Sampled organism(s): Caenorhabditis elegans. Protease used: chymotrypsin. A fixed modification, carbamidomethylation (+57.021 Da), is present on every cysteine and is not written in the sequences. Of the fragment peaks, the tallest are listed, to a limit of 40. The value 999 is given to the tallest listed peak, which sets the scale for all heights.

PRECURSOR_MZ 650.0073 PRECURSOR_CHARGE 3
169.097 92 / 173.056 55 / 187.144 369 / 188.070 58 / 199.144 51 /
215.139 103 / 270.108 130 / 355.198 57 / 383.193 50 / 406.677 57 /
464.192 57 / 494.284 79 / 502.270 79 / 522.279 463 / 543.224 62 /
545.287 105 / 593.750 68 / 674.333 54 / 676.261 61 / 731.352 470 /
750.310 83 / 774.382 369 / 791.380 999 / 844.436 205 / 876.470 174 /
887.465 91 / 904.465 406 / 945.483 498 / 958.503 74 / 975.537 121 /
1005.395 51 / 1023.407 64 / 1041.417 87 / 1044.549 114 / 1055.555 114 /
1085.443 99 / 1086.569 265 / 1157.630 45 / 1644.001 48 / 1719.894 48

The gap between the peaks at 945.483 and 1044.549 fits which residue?
Gap 99.066: valine (V), residue mass 99.068.

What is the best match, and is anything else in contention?
RDIHPGDLVTIGECRPL - almost certain

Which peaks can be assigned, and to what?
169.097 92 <?> / 173.056 55 <int GD> / 187.144 369 <int TI-CO> / 188.070 58 <?> / 199.144 51 <?> /
215.139 103 <int TI> / 270.108 130 <int PGD> / 355.198 57 <?> / 383.193 50 <int PGDL> / 406.677 57 <?> /
464.192 57 <?> / 494.284 79 <a_4> / 502.270 79 <b_9 2+> / 522.279 463 <b_4> / 543.224 62 <?> /
545.287 105 <y_4> / 593.750 68 <?> / 674.333 54 <y_5> / 676.261 61 <?> / 731.352 470 <y_6> /
750.310 83 <?> / 774.382 369 <?> / 791.380 999 <b_7> / 844.436 205 <y_7> / 876.470 174 <a_8> /
887.465 91 <?> / 904.465 406 <b_8> / 945.483 498 <y_8> / 958.503 74 <?> / 975.537 121 <?> /
1005.395 51 <?> / 1023.407 64 <?> / 1041.417 87 <?> / 1044.549 114 <y_9> / 1055.555 114 <?> /
1085.443 99 <?> / 1086.569 265 <b_10-H2O> / 1157.630 45 <y_10> / 1644.001 48 <?> / 1719.894 48 <?>

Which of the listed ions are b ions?
b4, b7, b8 and b9.